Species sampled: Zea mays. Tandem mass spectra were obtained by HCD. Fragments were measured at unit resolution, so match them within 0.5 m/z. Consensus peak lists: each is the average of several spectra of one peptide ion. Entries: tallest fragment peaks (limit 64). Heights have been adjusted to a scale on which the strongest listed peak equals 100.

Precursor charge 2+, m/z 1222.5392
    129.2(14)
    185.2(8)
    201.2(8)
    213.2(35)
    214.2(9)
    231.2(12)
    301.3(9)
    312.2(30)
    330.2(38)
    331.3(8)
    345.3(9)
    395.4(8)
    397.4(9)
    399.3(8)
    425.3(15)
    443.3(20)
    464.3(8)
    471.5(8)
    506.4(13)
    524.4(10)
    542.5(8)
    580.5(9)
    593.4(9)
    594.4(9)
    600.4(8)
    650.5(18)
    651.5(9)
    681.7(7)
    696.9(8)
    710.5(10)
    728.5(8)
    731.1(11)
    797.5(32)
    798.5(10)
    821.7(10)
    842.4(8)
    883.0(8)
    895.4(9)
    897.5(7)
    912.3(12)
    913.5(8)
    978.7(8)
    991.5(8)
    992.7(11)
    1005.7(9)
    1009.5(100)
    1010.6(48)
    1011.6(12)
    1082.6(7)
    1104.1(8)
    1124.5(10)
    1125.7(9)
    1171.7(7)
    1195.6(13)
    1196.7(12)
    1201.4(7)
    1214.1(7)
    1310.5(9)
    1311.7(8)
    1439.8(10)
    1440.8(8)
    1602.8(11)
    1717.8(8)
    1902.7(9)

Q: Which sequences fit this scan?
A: ETVLVWNYEDADPDFGSC[+57.0215]QAK [99%]

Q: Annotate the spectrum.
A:
m/z 129.2: y1-H2O
m/z 201.2: y2-NH3
m/z 213.2: b2-H2O
m/z 231.2: b2
m/z 312.2: b3-H2O
m/z 330.2: b3
m/z 425.3: b4-H2O
m/z 443.3: b4
m/z 506.4: y4
m/z 524.4: b5-H2O
m/z 542.5: b5
m/z 593.4: y5
m/z 650.5: y6
m/z 651.5: y6 isotope
m/z 710.5: b6-H2O
m/z 728.5: b6
m/z 797.5: y7
m/z 798.5: y7 isotope
m/z 895.4: y8-NH3
m/z 991.5: y9-H2O
m/z 992.7: y17-H2O 2+ or y9-NH3
m/z 1005.7: b8
m/z 1009.5: y9
m/z 1010.6: y9 isotope
m/z 1124.5: y10
m/z 1125.7: y10 isotope
m/z 1195.6: y11
m/z 1196.7: y11 isotope
m/z 1310.5: y12
m/z 1311.7: y12 isotope
m/z 1439.8: y13
m/z 1440.8: y13 isotope
m/z 1602.8: y14

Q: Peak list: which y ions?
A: y4, y5, y6, y7, y9, y10, y11, y12, y13 and y14.